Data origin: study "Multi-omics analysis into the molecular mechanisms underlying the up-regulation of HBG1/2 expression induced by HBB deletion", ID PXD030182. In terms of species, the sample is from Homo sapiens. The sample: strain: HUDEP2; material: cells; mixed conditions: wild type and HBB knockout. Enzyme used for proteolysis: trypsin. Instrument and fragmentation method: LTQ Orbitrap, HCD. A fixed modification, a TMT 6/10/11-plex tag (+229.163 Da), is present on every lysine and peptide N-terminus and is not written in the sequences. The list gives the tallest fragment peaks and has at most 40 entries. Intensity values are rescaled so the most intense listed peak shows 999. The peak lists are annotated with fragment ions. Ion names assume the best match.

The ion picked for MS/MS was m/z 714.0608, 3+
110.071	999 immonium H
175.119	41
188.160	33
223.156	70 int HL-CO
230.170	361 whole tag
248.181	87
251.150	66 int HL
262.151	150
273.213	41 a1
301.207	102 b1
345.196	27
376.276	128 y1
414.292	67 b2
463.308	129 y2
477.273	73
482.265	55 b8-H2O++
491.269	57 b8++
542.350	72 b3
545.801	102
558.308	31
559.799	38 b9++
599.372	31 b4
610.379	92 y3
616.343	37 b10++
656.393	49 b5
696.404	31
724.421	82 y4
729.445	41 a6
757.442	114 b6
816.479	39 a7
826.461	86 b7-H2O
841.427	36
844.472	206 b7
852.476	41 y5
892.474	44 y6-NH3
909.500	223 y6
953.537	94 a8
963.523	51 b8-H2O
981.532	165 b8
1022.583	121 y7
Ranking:
1. AIQGGTSHHLGQNFSK | 0.99
Modified residues: only the fixed ones | Calculated mass: 2139.1591 Da | Precursor error: +0.7 ppm | Bond coverage: 15 of 15 | From protein: Bifunctional glutamate/proline--tRNA ligase (EPRS1, P07814) | Species: Homo sapiens | Precursor neutral mass: 2139.161 Da